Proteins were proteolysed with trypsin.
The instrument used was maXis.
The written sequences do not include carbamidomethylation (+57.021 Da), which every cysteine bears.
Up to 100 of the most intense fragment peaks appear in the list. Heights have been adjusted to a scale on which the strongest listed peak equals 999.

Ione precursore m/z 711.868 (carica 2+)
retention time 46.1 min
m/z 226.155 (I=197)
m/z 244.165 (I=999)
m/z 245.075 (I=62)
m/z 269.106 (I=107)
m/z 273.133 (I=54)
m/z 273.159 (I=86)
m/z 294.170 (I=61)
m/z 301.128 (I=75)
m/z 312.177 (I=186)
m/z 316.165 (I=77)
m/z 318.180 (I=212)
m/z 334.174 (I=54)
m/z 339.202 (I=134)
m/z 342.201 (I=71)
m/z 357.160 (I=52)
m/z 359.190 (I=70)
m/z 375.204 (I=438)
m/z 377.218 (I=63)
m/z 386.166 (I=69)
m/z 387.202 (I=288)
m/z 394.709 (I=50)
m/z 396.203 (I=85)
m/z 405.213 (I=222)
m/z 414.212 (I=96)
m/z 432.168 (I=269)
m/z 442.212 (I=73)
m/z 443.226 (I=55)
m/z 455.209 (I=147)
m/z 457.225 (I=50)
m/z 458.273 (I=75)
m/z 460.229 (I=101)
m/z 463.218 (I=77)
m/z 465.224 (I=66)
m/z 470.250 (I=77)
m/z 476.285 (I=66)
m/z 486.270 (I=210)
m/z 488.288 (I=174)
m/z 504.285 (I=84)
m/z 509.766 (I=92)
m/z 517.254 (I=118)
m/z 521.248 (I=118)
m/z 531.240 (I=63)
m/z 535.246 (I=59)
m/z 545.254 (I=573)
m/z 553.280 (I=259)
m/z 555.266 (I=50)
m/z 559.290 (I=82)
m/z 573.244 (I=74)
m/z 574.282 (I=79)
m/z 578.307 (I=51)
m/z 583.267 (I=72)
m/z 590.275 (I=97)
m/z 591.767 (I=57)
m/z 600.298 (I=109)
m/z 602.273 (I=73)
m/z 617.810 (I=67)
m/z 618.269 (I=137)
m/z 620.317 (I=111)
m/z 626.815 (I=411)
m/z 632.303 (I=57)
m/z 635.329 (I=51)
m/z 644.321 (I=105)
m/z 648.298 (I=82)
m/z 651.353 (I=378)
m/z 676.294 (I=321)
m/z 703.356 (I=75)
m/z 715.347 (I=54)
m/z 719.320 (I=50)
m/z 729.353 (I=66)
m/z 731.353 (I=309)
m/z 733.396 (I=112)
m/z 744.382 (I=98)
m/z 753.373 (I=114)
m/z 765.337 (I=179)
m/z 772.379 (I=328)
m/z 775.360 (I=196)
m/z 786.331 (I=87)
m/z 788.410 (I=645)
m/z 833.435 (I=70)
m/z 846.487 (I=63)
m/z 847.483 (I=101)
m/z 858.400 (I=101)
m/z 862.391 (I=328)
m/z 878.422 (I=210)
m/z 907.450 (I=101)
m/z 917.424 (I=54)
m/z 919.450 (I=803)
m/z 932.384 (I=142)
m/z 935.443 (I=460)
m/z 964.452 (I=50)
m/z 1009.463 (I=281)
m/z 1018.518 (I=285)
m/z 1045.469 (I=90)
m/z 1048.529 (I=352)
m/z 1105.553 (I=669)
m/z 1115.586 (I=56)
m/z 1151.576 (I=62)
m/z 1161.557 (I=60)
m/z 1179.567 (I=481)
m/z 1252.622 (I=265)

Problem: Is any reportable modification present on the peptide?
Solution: None.

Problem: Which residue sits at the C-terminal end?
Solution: K (lysine).

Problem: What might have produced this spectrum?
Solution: GLFSVMHYLMPK [0.99]

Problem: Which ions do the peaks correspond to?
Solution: 226.155 -> y2-H2O, 244.165 -> y2, 269.106 -> int(MH), 273.133 -> int(HY-CO), 301.128 -> int(HY), 316.165 -> int(FSV-H2O), 318.180 -> b3, 334.174 -> int(FSV), 375.204 -> y3, 377.218 -> a4, 387.202 -> b4-H2O, 394.709 -> y6²⁺, 405.213 -> b4, 414.212 -> int(HYL), 432.168 -> int(MHY), 455.209 -> int(SVMH), 460.229 -> y7²⁺, 476.285 -> a5, 486.270 -> b5-H2O, 488.288 -> y4, 504.285 -> b5, 509.766 -> y8²⁺, 531.240 -> int(VMHY), 545.254 -> int(MHYL), 553.280 -> y9²⁺, 617.810 -> y10-H2O²⁺, 626.815 -> y10²⁺, 635.329 -> b6, 651.353 -> y5, 703.356 -> parent-NH3²⁺, 744.382 -> a7, 772.379 -> b7, 788.410 -> y6, 907.450 -> a8, 917.424 -> b8-H2O, 919.450 -> y7, 935.443 -> b8, 1018.518 -> y8, 1048.529 -> b9, 1105.553 -> y9, 1151.576 -> a10, 1161.557 -> b10-H2O, 1179.567 -> b10, 1252.622 -> y10

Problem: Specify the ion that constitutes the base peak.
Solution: The ion at m/z 244.165 is y2, corresponding to the last 2 residues (PK), charge 1+.

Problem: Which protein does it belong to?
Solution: Phosphoenolpyruvate carboxykinase (ATP) 1 (PCK1, Q9T074), residues 335 to 346; it is shared, with other genes numbering 3.

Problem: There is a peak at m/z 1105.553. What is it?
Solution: The annotation at m/z 1105.553 is y9, which stands for the last 9 residues (SVMHYLMPK), charge 1+.